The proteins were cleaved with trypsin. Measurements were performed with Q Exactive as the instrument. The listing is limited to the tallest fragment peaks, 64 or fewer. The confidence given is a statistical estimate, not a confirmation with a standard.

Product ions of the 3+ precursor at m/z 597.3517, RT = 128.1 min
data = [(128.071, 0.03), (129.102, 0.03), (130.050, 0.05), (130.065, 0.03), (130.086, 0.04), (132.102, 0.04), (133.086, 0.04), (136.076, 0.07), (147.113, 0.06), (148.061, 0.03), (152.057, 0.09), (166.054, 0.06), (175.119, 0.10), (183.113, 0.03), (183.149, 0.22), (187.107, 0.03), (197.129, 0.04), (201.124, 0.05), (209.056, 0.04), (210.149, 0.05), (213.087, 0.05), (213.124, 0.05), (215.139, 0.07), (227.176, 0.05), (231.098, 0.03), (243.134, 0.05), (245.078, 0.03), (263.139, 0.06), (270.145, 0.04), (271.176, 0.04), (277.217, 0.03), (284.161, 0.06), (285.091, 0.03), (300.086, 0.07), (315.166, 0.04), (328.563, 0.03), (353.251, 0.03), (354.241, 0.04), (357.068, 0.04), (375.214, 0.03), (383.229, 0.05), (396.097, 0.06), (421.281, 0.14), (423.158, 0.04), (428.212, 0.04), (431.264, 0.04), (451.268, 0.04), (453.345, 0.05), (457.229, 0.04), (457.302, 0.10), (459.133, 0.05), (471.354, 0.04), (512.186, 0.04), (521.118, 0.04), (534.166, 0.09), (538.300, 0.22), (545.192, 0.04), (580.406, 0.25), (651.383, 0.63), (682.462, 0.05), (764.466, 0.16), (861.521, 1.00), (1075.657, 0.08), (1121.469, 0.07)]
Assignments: {"y1 +R": 175.119, "y3 +YL": 451.268, "y4 +S": 538.300, "y5 +L": 651.383, "y6 +I": 764.466, "y7 +P": 861.521, "y7²⁺": 431.264, "y9 +TL": 1075.657, "b2 +IS": 201.124, "y2-NH3": 271.176, "b2-H2O": 183.113, "b3-H2O": 284.161, "b4-H2O": 383.229, "internal-LT-H2O": 197.129, "internal-LT": 215.139, "internal-IL": 227.176, "internal-TVN": 315.166, "immonium Y": 136.076}
Peptide: ISTVNSLTLPILSYLR
Est. probability: 0.99
Formula: C82H140N20O24; Measured neutral mass: 1789.033 Da